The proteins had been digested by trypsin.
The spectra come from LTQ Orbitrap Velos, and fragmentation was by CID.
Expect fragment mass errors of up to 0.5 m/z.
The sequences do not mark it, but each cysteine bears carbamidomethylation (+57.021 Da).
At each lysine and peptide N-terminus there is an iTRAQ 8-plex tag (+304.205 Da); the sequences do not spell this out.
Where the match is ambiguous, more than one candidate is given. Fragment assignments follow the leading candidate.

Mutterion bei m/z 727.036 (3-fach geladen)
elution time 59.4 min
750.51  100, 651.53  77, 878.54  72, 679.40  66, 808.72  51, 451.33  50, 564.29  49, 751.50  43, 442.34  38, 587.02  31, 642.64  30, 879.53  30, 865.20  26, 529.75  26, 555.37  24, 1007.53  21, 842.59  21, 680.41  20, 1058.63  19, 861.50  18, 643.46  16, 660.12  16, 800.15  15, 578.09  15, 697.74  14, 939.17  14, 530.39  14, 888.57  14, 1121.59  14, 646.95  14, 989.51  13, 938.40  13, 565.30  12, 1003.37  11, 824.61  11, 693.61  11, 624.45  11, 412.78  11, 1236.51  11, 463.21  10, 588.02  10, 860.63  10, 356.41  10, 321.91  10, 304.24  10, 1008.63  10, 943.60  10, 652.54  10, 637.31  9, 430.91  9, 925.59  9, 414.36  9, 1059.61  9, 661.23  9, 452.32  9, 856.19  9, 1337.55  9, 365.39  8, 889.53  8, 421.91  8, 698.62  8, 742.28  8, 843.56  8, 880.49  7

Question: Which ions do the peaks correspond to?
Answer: y2 at 304.24, b3^2 at 321.91, b4^2 at 365.39, a1 at 414.36, b5^2 at 421.91, b1 at 442.34, y3 at 451.33, y3 isotope at 452.32, b2 at 555.37, y4 at 564.29, y4 isotope at 565.30, b8-H2O^2 at 578.09, b8^2 at 587.02, b3-H2O at 624.45, b9-H2O^2 or b3 at 642.64, b9^2 at 651.53, y5 at 679.40, y5 isotope at 680.41, y6 at 750.51, y6 isotope at 751.50, b12^2 at 808.72, b5-H2O at 824.61, b5 at 842.59, b5 isotope at 843.56, b13-H2O^2 at 856.19, y7-NH3 at 861.50, b13^2 at 865.20, y7 at 878.54, y7 isotope at 879.53, b6-H2O at 925.59, b14^2 at 938.40, b6 at 943.60, y8-H2O at 989.51, b15^2 at 1003.37, y8 at 1007.53, y8 isotope at 1008.63, b7 at 1058.63, b7 isotope at 1059.61, y9 at 1121.59, y10 at 1236.51, y11 at 1337.55

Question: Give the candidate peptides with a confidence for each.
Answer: HLSSLTDNEQADIFER
Match probability: 99%
Not ruled out: none close

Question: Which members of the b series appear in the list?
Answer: b1, b2, b3, b4, b5, b6, b7, b8, b9, b12, b13, b14 and b15.